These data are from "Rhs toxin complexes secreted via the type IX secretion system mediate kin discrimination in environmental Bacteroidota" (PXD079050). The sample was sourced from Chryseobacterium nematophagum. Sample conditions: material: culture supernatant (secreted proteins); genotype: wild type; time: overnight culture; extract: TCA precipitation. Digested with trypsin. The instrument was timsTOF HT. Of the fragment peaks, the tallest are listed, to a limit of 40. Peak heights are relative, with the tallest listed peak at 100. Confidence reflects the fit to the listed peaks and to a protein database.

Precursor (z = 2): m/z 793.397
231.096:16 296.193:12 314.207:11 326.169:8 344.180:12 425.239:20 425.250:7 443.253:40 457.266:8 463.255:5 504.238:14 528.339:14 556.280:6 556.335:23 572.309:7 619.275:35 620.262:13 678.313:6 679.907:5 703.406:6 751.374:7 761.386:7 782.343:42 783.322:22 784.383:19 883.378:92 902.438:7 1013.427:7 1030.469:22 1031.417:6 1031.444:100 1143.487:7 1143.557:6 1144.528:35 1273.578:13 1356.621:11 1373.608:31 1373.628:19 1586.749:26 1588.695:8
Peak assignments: internal TE 231.096, b3-H2O 296.193, b3 314.207, internal ITE-H2O 326.169, internal ITE 344.180, b4-H2O 425.239, b4 443.253, internal ITEI 457.266, a5 528.339, b5 556.335, y5 619.275, y11-H2O++ 678.313, b6 703.406, y6 782.343, precursor-H2O++ 784.383, y7 883.378, y8-NH3 1013.427, y8 1030.469, y9 1143.557, y11-NH3 1356.621, y11 1373.628
Suggested sequence: VITEIFTYDSQNR
Confidence in the match: 99%
Modifications: none | Chemical formula: C70H108N18O24 | Calculated monoisotopic mass: 1584.7784 Da | Explained intensity: 57% | Backbone bonds with an ion: 7 of 12 | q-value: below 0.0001 | Neutral mass: 1584.779 Da